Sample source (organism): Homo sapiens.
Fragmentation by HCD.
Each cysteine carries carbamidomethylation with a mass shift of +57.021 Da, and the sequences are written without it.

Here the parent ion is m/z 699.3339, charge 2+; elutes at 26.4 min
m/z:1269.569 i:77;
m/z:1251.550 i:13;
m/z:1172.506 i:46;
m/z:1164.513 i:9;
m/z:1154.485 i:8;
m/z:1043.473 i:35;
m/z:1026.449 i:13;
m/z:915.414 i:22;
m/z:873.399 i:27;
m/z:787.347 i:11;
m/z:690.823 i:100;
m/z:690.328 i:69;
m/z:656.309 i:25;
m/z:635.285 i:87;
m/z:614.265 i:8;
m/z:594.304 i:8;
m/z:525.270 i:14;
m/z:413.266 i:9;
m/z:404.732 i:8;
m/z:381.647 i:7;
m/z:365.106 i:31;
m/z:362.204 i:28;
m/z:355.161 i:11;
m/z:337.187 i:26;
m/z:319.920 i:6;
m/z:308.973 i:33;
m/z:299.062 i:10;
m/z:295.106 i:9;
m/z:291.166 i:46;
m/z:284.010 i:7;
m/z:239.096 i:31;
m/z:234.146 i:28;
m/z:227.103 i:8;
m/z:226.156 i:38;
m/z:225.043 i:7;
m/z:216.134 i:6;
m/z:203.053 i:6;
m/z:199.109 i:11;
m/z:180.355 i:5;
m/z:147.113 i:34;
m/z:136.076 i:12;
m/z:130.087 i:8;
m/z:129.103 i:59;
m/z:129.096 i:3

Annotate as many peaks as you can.
690.823 -> parent-NH3^2, 635.285 -> y11^2, 1269.569 -> y11, 690.328 -> parent-H2O^2, 129.103 -> y1-H2O, 291.166 -> y3, 1172.506 -> y10, 226.156 -> b2, 1043.473 -> y9, 147.113 -> y1, 234.146 -> y2, 362.204 -> y4, 873.399 -> b7, 337.187 -> b3-H2O, 656.309 -> y6, 915.414 -> y8, 525.270 -> y5, 1251.550 -> b11, 1026.449 -> y9-NH3, 136.076 -> Y immonium, 787.347 -> y7, 355.161 -> int. PEQ, 199.109 -> int. PE-CO, 1164.513 -> b10, 614.265 -> int. PEQQM, 227.103 -> int. PE, 1154.485 -> y10-H2O, 130.087 -> y1-NH3, 216.134 -> y2-H2O

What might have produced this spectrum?
KPEQQMMYAGSK
P(correct): 0.99

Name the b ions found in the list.
b2, b7, b10 and b11.